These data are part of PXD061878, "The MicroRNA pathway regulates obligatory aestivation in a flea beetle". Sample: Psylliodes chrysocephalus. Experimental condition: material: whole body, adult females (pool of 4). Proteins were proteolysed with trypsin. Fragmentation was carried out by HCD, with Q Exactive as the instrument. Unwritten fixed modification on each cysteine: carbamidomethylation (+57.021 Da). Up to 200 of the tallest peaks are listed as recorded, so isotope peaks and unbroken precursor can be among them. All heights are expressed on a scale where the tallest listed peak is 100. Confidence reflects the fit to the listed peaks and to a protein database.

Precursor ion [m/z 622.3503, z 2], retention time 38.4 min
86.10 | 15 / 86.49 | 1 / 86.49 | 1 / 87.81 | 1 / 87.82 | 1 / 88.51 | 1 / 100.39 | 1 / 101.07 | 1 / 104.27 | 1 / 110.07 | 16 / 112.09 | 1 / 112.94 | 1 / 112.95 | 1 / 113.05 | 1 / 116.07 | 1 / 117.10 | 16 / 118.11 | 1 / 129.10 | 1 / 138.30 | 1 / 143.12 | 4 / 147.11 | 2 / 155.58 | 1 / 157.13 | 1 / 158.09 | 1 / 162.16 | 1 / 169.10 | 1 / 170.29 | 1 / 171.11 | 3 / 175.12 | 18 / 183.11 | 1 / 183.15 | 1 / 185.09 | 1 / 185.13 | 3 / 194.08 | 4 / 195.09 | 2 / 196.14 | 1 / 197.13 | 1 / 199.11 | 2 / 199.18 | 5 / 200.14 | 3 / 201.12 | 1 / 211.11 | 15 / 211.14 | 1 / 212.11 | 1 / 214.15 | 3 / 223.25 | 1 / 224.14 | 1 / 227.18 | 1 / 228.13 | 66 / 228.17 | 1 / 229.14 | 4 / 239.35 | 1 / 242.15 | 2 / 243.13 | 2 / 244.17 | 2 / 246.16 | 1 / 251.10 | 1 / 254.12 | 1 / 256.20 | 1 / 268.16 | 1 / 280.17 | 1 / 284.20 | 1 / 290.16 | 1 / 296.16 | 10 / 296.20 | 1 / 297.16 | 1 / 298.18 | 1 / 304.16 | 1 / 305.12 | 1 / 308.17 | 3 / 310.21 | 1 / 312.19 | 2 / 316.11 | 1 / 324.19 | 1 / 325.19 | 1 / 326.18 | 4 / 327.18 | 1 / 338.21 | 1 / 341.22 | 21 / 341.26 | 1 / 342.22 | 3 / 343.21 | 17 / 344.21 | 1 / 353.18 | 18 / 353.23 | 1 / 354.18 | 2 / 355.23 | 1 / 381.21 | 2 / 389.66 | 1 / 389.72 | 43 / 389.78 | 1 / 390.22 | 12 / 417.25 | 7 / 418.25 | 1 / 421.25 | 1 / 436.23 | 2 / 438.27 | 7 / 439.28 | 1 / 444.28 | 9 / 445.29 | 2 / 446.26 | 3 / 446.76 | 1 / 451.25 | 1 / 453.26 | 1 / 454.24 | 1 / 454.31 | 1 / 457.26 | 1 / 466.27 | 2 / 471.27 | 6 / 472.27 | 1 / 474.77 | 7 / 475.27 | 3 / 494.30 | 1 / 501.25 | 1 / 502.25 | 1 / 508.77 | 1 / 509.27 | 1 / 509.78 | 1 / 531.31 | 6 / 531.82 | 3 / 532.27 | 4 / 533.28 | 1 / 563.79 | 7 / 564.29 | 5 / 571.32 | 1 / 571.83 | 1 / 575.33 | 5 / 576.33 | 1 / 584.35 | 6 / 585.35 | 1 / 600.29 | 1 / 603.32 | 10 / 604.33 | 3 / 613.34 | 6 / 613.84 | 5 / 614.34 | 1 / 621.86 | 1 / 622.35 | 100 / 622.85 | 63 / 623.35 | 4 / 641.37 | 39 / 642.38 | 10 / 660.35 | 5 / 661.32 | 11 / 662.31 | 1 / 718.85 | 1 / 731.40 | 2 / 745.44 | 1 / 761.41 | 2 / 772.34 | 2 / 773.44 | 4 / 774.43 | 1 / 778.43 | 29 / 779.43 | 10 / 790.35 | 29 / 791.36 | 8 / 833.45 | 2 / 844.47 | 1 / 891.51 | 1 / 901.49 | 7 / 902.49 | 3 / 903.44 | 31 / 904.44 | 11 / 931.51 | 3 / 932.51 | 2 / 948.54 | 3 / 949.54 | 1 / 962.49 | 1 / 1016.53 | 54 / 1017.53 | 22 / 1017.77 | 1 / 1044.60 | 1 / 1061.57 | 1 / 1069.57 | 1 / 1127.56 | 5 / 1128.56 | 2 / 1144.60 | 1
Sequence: [Gln->pyro-Glu]-QALGIHGLQPAR
Probability: 0.99
Elemental formula: C55H90N18O15
Calculated monoisotopic mass: 1242.6833 Da
Matched intensity: 56%
Source protein: Malic enzyme (PSYICH_LOCUS2611, A0A9P0CCI7)
Organism: Psylliodes chrysocephalus
Measured neutral mass: 1242.686 Da
Order not shown by the fragments: Q1-A2
What each peak is: 175.12 y1, 246.16 y2, 343.21 y3, 471.27 y4, 584.35 y5, 641.37 y6, 778.43 y7, 389.72 y7^2+, 891.51 y8, 446.26 y8^2+, 948.54 y9, 474.77 y9^2+, 531.31 y10^2+, 296.16 b3, 353.18 b4, 466.27 b5, 603.32 b6, 660.35 b7, 901.49 b9, 451.25 b9^2+, 1069.57 b11, 158.09 y1-NH3, 326.18 y3-NH3, 453.26 y4-H2O, 454.24 y4-NH3, 761.41 y7-NH3, 931.51 y9-NH3, 1044.60 y10-NH3, 268.16 a3, 325.19 a4, 438.27 a5, 575.33 a6, 613.34 prec-H2O^2+, 622.35 prec^2+, 143.12 internal-LG-CO, 157.13 internal-AL-CO, 169.10 internal-PA, 171.11 internal-LG, 185.13 internal-AL, 195.09 internal-HG, 214.15 internal-LQ-CO, 242.15 internal-LQ, 284.20 internal-LGI, 308.17 internal-GIH, 355.23 internal-ALGI, 421.25 internal-LGIH, 436.23 internal-HGLQ, 86.10 immonium L/I, 101.07 immonium Q, 110.07 immonium H, 112.09 immonium R-NH3, 327.18 y3-NH3 isotope, 344.21 y3 isotope, 354.18 b4 isotope, 390.22 y7^2+ isotope, 439.28 a5 isotope, 446.76 y8^2+ isotope, 472.27 y4 isotope, 475.27 y9^2+ isotope, 531.82 y10^2+ isotope, 576.33 a6 isotope, 585.35 y5 isotope, 604.33 b6 isotope, 613.84 prec-H2O^2+ isotope, 622.85 prec^2+ isotope, 623.35 prec^2+ 2nd isotope, 642.38 y6 isotope, 779.43 y7 isotope, 902.49 b9 isotope, 932.51 y9-NH3 isotope, 949.54 y9 isotope
Likely also present: VQLIEEDLER (2+, m/z 622.33): 228.13 b2, 304.16 y2, 341.22 b3, 417.25 y3, 532.27 y4, 661.32 y5, 790.35 y6, 903.44 y7, 1016.53 y8